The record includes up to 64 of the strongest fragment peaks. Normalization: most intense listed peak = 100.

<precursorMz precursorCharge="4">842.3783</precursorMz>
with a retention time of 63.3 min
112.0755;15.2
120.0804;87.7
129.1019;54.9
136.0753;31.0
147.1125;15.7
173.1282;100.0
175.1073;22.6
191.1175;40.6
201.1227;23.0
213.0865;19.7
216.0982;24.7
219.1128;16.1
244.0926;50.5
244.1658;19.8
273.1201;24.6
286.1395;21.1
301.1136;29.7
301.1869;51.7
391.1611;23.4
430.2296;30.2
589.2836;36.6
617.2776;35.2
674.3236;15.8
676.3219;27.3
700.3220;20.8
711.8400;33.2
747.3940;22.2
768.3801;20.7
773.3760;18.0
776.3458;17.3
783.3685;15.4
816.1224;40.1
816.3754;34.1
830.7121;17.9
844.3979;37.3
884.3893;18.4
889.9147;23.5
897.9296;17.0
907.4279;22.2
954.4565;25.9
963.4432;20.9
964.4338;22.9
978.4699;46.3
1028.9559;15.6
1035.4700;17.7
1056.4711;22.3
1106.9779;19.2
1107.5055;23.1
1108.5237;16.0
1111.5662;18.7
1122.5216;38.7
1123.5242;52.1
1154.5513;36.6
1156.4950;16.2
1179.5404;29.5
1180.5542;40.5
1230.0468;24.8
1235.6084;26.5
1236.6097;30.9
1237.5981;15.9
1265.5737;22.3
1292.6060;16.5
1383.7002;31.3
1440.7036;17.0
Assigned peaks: y1 147.1125, y2 244.1658, y3 301.1869, y4 430.2296, y7 747.3940, y8 907.4279, y9 978.4699, y10 1107.5055, y11 1235.6084, y16^2 884.3893, y19^2 1106.9779, y20^2 1156.4950, y21^2 1230.0468, y22^2 1265.5737, b2 201.1227, b10 1154.5513, y1-H2O 129.1019, b12-NH3^2 711.8400, a2 173.1282, internal-VEG 286.1395, internal-ENF 391.1611, immonium F 120.0804, y11 iso1 1236.6097
Possible identities:
1. TVM(ox)ENFVAFVDK(ac)C(cam)C(cam)AADDKEAC(cam)FAVEGPK - more likely than not
2. TVM(ox)ENFVAFVDKC(cam)C(cam)AADDK(ac)EAC(cam)FAVEGPK - less likely
The doubt is over which residue is modified.

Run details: The analysed material came from Mus musculus. Experimental condition: material: keratinocytes; genotype: Cre-inducible TurboID-MAP3K1 transgenic. Protease for the digest: trypsin. Spectra were acquired by HCD fragmentation; the instrument was Orbitrap Eclipse.